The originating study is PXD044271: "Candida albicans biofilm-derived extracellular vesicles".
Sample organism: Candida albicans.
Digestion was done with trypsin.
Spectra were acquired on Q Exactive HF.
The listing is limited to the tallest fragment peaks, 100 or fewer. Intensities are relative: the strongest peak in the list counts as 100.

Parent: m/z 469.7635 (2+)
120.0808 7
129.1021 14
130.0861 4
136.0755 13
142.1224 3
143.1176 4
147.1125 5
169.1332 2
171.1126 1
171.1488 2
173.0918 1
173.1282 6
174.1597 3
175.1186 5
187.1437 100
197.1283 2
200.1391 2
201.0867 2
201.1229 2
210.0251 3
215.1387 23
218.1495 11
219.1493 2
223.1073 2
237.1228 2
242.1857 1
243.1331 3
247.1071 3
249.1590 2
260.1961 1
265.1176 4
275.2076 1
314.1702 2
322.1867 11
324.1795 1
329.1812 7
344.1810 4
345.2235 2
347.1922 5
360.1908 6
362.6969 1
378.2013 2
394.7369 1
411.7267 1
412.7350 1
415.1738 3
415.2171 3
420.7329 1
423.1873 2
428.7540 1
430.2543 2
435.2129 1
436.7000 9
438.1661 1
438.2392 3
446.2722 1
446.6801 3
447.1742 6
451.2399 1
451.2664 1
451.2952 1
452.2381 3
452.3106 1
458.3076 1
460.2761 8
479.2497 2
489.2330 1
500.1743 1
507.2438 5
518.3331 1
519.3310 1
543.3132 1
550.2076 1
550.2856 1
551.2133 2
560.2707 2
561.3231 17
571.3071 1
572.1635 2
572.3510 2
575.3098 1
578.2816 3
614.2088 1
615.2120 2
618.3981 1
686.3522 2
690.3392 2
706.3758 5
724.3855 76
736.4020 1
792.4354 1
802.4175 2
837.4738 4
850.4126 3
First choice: TLYTLEAK
ID confidence: 99%
Other candidates: -
Modifications: none
Calculated monoisotopic mass: 937.5120 Da
Precursor mass error: +0.4 ppm
Intensity explained: 71%
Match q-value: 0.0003
Protein's organism: Candida albicans
Measured neutral mass: 937.512 Da
Order not fixed by the main ion series: none
Annotation: a(2)+ (187.14), y(6)+ (724.39), b(2)+ (215.14), y(5)+ (561.32), y(1)-H2O+ (129.10), imm(Y) (136.08), y(2)+ (218.15), y(4)+ (460.28), y(3)-H2O+ (329.18), b(3)-H2O+ (360.19), y(6)-H2O+ (706.38), y(1)+ (147.11), y(3)+ (347.19), int YTLE (507.24), int YT (265.12), y(7)+ (837.47), y(1)-NH3+ (130.09), int TLE (344.18), int TLEA (415.22), int YT-H2O (247.11), int LE (243.13), int YT-CO (237.12), int LEA (314.17), b(4)+ (479.25), b(3)+ (378.20), y(2)-H2O+ (200.14), b(2)-H2O+ (197.13), y(2)-NH3+ (201.12), int EA (201.09), int EA-CO (173.09), y(5)-H2O+ (543.31), y(6)++ (362.70)